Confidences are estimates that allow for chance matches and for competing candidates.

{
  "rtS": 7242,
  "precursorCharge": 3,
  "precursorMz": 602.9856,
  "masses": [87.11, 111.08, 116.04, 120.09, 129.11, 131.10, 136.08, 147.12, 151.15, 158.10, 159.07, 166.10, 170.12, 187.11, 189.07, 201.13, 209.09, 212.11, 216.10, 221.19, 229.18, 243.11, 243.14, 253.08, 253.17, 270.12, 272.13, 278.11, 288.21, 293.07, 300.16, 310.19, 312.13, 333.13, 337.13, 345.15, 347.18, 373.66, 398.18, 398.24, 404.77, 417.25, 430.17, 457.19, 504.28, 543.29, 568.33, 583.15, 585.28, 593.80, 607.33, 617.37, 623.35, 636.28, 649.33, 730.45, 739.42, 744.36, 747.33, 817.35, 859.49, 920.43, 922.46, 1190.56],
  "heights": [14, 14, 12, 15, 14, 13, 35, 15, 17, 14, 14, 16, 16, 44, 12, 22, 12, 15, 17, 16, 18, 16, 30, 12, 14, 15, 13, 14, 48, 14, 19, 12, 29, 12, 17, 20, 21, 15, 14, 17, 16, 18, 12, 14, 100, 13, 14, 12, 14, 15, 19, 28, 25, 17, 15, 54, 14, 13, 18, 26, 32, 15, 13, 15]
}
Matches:
1) LDDVGYDGLELISEIR - very likely, 90%
Elemental formula: C79H127N19O29
Calculated mass: 1805.9047 Da
Explained intensity: 34%
Bonds covered: 6 of 15
Order taken from the database: L1-L9, I15-R16
Explained peaks: 136.08 = immonium Y | 158.10 = y1-NH3 | 201.13 = a2 | 272.13 = DVG internal | 288.21 = y2 | 300.16 = GLE internal | 417.25 = y3 | 504.28 = y4 | 617.37 = y5 | 730.45 = y6 | 817.35 = b8-H2O | 859.49 = y7 | 1190.56 = b11

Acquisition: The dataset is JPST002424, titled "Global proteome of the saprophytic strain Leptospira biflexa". Sample conditions: organism: Leptospira biflexa; strain: serovar Patoc strain Patoc 1 (Paris); fraction: gel section 9. Digest: trypsin. Run on Q Exactive.